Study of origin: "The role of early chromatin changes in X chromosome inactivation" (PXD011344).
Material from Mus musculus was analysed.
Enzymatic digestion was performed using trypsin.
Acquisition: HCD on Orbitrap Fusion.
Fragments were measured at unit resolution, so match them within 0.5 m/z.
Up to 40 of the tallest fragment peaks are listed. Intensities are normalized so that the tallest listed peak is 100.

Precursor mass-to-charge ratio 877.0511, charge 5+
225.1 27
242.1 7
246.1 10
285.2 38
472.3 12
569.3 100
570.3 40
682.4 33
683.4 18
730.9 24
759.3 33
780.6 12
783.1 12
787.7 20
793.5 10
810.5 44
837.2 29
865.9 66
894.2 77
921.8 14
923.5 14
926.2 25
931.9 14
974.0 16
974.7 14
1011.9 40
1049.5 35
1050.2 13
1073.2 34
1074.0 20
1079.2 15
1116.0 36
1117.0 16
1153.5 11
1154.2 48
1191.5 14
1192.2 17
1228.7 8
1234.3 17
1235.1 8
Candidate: SHENEAEALRGEIQSLKEENNRQQQLLAQNLQLPPEAR
Match probability: 0.90
Alternative assignments: none
Modified residues: none | Formula: C183H302N60O65 | Calculated mass: 4380.2171 Da | Mass error: +0.5 ppm | Intensity explained: 53% | Cleavages seen: 11 of 37 | Source protein: Unconventional myosin-Va (Myo5a, Q99104) | Protein positions: 1332-1369 | Organism: Mus musculus | Precursor neutral mass: 4380.219 Da | Order taken from the database: S1-H2, E3-Q14, S15-Q25, Q29-N30, P35-E36, A37-R38
Peak assignments: 225.1 is b2, 246.1 is y2, 285.2 is y5^2, 472.3 is y4, 569.3 is y5, 570.3 is y5+i, 682.4 is y6, 683.4 is y6+i, 783.1 is b14^2, 793.5 is y7-17, 810.5 is y7, 923.5 is y8, 974.0 is b25^3, 1011.9 is b26^3 or b18^2, 1049.5 is b27^3, 1073.2 is b28^3, 1116.0 is y19^2 or b29^3, 1191.5 is b31^3, 1234.3 is b32^3